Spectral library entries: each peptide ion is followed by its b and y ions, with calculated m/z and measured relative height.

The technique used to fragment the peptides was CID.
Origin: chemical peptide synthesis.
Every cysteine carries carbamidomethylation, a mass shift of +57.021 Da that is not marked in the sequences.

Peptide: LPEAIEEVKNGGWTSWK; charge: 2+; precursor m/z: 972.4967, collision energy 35
333.192 7 y2
340.187 8 b3
411.224 26 b4
420.224 12 y3
468.222 2 y8^2
505.282 2 b9^2
521.272 20 y4
524.308 18 b5
532.270 1 y9^2
562.303 1 b10^2
581.804 6 y10^2
619.325 3 b12^2
646.325 3 y11^2
653.350 18 b6
707.351 10 y5
710.846 7 y12^2
712.364 4 b13^2
762.888 3 b14^2
764.373 24 y6
767.388 9 y13^2
782.393 33 b7
802.907 45 y14^2
806.404 6 b15^2
821.394 41 y7
867.428 29 y15^2
881.461 56 b8
899.444 22 b16^2
915.955 95 y16^2
935.437 100 y8
1009.556 15 b9
1063.532 74 y9
1123.599 14 b10
1162.600 46 y10
1180.621 12 b11
1237.642 8 b12
1291.643 41 y11
1420.686 50 y12
1423.722 12 b13
1524.769 10 b14
1533.770 11 y13
1604.807 6 y14
1611.801 9 b15
1733.849 2 y15
1797.881 2 b16
1830.902 1 y16

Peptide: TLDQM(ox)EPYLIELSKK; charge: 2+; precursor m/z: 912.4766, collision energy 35
275.208 1 y2
330.166 3 b3
362.240 8 y3
458.225 5 b4
475.324 14 y4
497.303 1 y8^2
545.829 4 y9^2
604.366 39 y5
605.260 12 b5
610.350 1 y10^2
717.451 26 y6
734.303 15 b6
747.897 34 y12^2
805.411 65 y13^2
830.535 20 y7
831.355 6 b7
839.424 2 b14^2
861.953 5 y14^2
993.598 5 y8
994.419 6 b8
1090.651 100 y9
1107.503 12 b9
1219.693 41 y10
1220.587 30 b10
1349.629 10 b11
1366.729 16 y11
1462.713 3 b12
1494.787 1 y12
1549.745 3 b13
1609.814 5 y13
1677.840 3 b14

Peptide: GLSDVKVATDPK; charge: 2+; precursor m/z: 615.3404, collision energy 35
244.166 47 y2
258.145 1 b3
300.671 1 b6^2
350.205 1 b7^2
359.193 1 y3
373.172 1 b4
379.724 1 y7^2
429.258 1 y8^2
436.248 1 b9^2
460.240 1 y4
472.240 4 b5
486.772 1 y9^2
530.288 4 y10^2
531.277 4 y5
542.288 1 b11^2
586.830 1 y11^2
600.335 1 b6
630.346 4 y6
699.404 5 b7
758.441 6 y7
770.441 3 b8
857.509 3 y8
871.488 2 b9
972.536 1 y9
986.515 100 b10
1059.568 2 y10
1083.568 1 b11

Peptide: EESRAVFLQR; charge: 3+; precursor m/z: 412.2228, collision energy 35
152.092 1 y2^2
175.119 4 y1
208.634 3 y3^2
259.092 1 b2
282.169 40 y4^2
287.135 1 b5^2
303.178 13 y2
331.703 2 y5^2
336.669 5 b6^2
367.221 1 y6^2
416.262 5 y3
445.272 1 y7^2
466.745 1 b8^2
488.788 3 y8^2
502.226 1 b4
530.775 1 b9^2
563.330 100 y4
573.263 1 b5
662.398 1 y5
672.331 12 b6
733.436 1 y6
819.400 1 b7
976.569 1 y8

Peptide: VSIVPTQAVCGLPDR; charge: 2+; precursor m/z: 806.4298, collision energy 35
290.146 1 y2
300.192 8 b3
387.199 21 y3
399.260 13 b4
444.224 1 y8^2
496.313 1 b5
500.283 2 y4
508.253 1 y9^2
557.304 8 y5
558.777 1 y10^2
597.361 1 b6
607.303 38 y11^2
656.838 18 y12^2
713.380 4 y13^2
717.335 10 y6
725.419 3 b7
756.896 1 y14^2
816.403 5 y7
887.440 7 y8
895.525 5 b9
1015.499 3 y9
1055.555 3 b10
1112.577 1 b11
1116.547 2 y10
1213.599 100 y11
1225.661 21 b12
1312.668 5 y12
1322.714 1 b13
1425.752 1 y13
1437.741 1 b14
1512.784 1 y14

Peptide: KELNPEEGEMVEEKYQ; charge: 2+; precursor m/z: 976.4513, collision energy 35
310.140 5 y2
371.229 3 b3
438.235 6 y3
449.219 1 b8^2
485.272 3 b4
528.239 1 y8^2
556.750 1 y9^2
567.277 9 y4
579.261 1 b10^2
582.325 2 b5
621.271 1 y10^2
685.793 1 y11^2
693.316 4 b12^2
696.320 9 y5
711.367 6 b6
734.319 4 y12^2
757.838 1 b13^2
791.341 1 y13^2
795.388 6 y6
821.885 9 b14^2
840.410 17 b7
847.883 3 y14^2
897.431 2 b8
903.417 100 b15^2
912.404 12 y15^2
926.429 8 y7
1026.474 11 b9
1055.471 2 y8
1112.493 15 y9
1157.514 10 b10
1241.535 7 y10
1256.583 24 b11
1370.578 2 y11
1385.625 22 b12
1467.631 26 y12
1514.668 17 b13
1581.674 6 y13
1642.763 9 b14
1694.758 2 y14
1805.826 1 b15
1823.800 1 y15